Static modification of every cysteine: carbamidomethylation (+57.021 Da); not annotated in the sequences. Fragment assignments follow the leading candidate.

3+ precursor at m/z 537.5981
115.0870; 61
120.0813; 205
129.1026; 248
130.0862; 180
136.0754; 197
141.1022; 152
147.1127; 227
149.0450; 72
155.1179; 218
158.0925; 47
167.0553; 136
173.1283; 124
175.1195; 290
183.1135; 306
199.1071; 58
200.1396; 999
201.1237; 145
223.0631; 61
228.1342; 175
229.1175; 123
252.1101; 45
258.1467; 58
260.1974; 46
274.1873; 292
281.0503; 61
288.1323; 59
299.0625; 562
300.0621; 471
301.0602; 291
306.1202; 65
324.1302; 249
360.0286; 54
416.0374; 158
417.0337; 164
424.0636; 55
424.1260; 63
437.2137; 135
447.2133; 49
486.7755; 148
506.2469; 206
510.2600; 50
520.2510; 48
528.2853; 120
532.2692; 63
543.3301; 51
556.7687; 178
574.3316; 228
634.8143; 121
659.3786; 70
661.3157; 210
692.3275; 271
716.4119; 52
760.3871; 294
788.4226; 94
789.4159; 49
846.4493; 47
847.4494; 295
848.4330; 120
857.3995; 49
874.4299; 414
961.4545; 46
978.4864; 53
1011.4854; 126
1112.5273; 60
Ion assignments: 175.1195: y1 +R, 274.1873: y2 +V, 532.2692: y4 +EE, 661.3157: y5 +E, 760.3871: y6 +V, 874.4299: y7 +N, 1011.4854: y8 +H, 506.2469: y8++, 1112.5273: y9 +T, 556.7687: y9++, 634.8143: y11++ +GV, 692.3275: y12++ +D, 228.1342: b2 +NI, 158.0925: y1-NH3, 857.3995: y7-NH3, 200.1396: a2, 258.1467: int(GVT)
Matches:
  NIDGVTHNVEEEVR	secure, 99%
Calculated monoisotopic mass: 1609.7696 Da; Matched intensity: 37%; Cleavages seen: 10 of 13; Protein match: Protein 4.1 homolog (cora, Q9V8R9); Species: Drosophila melanogaster; Residues the ladder does not order: N1-I2, G4-V5

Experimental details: Sample species: Drosophila melanogaster. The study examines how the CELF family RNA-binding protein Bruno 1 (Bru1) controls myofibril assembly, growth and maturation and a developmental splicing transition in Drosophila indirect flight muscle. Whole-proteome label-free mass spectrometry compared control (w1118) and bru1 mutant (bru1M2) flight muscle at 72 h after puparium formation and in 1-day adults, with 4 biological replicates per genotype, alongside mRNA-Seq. The sample: material: flight muscle. Protease for the digest: trypsin. Recorded with HCD fragmentation (instrument: Q Exactive HF).